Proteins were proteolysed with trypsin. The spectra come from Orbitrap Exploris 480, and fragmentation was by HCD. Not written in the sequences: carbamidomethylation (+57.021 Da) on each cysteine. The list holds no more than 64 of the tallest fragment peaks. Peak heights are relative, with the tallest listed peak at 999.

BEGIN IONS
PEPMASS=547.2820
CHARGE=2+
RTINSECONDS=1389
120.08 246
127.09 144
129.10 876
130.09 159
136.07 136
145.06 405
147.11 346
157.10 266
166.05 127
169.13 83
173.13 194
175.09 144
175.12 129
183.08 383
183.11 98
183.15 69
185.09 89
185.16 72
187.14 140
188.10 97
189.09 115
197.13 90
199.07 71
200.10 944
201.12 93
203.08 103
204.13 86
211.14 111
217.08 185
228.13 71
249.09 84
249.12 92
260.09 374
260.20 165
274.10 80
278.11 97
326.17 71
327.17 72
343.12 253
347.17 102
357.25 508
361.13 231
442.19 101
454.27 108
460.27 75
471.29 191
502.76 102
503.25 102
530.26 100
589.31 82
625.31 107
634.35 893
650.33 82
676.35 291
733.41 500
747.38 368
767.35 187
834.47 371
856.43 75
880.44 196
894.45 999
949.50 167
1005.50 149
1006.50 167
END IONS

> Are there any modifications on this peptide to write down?
No, none to report.

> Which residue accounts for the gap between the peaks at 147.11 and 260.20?
The separation is 113.09, consistent with leucine or isoleucine (L/I) at residue mass 113.08.

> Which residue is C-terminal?
Lysine (K)

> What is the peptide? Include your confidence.
1. SGDTVYNPIK 99%

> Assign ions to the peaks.
129.10	y1-H2O
130.09	y1-NH3
136.07	Y immonium
145.06	b2
147.11	y1
260.09	b3
260.20	y2
274.10	GDT internal
343.12	b4-H2O
357.25	y3
361.13	b4
442.19	b5-H2O
454.27	y4-NH3
471.29	y4
634.35	y5
733.41	y6
834.47	y7
949.50	y8
1006.50	y9

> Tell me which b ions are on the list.
b2, b3 and b4.

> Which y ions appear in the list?
y1, y2, y3, y4, y5, y6, y7, y8 and y9.

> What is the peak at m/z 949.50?
m/z 949.50 is y8: the last 8 residues (DTVYNPIK), charge 1+.